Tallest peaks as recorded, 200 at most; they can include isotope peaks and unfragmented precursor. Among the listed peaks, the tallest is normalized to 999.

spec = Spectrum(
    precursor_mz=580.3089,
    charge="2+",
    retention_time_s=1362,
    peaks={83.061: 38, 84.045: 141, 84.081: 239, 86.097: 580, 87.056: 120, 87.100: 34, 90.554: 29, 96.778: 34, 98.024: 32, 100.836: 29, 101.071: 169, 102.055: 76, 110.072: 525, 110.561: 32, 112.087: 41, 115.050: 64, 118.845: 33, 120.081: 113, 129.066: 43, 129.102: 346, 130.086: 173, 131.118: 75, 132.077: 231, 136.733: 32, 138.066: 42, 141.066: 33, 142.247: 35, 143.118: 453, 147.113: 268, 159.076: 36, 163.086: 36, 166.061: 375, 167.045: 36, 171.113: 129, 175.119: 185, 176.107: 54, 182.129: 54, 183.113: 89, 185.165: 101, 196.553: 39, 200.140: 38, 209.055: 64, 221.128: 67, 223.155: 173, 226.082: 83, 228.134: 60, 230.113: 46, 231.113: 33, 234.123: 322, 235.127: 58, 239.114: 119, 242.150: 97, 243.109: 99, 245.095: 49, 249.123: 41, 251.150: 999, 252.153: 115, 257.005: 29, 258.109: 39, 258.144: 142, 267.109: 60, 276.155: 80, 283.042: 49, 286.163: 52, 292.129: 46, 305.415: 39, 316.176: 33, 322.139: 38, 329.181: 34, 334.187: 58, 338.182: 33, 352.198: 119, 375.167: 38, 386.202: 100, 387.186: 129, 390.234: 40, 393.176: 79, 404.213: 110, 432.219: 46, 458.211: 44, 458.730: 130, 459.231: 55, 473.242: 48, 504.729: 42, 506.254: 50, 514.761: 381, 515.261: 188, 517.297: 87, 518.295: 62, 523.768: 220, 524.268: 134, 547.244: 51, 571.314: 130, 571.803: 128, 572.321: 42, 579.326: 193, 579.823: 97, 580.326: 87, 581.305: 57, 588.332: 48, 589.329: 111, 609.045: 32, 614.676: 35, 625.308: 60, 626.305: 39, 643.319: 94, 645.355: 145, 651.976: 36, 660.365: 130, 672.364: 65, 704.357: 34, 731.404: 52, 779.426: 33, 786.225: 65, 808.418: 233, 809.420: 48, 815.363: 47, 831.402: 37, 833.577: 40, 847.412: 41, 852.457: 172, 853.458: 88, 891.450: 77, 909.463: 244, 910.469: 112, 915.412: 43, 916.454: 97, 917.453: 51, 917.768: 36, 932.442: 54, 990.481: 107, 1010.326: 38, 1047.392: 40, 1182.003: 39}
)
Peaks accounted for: 147.11 y1; 276.16 y2; 404.21 y3; 517.30 y4; 588.33 y5; 645.36 y6; 808.42 y7; 909.46 y8; 523.77 y9++; 251.15 b2; 352.20 b3; 643.32 b6; 129.10 y1-H2O; 130.09 y1-NH3; 258.14 y2-H2O; 386.20 y3-H2O; 387.19 y3-NH3; 891.45 y8-H2O; 514.76 y9-H2O++; 334.19 b3-H2O; 625.31 b6-H2O; 223.16 a2; 129.07 internal GA; 230.11 internal QE-CO; 239.11 internal HT; 242.15 internal IQ; 258.11 internal QE; 292.13 internal YGA; 322.14 internal TYG; 393.18 internal TYGA; 84.05 imm. E-H2O; 84.08 imm. K-NH3; 86.10 imm. L/I; 101.07 imm. Q; 102.06 imm. E; 110.07 imm. H; 87.10 imm. L/I 13C; 252.15 b2 13C; 515.26 y9-H2O++ 13C; 518.30 y4 13C; 524.27 y9++ 13C; 809.42 y7 13C; 910.47 y8 13C
Top candidate: IHTYGAIQEK
Certainty: high, 99%
Formula: C52H82N14O16
Calculated mass: 1158.6033 Da
Cleavages seen: 9 of 9
Source protein: Very long-chain specific acyl-CoA dehydrogenase, mitochondrial (ACADVL, A0A671WET0)
Organism: Sparus aurata
Precursor neutral mass: 1158.603 Da
Residues whose order the peaks leave open: none

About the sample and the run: This sample is of Sparus aurata origin. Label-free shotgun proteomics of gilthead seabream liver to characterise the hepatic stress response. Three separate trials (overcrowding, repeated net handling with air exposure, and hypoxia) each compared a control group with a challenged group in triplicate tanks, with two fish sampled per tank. Conditions of this sample: material: liver; trial: net handling; time: 45 days. Peptides were generated by digestion with trypsin. Measurements were performed with Q Exactive as the instrument.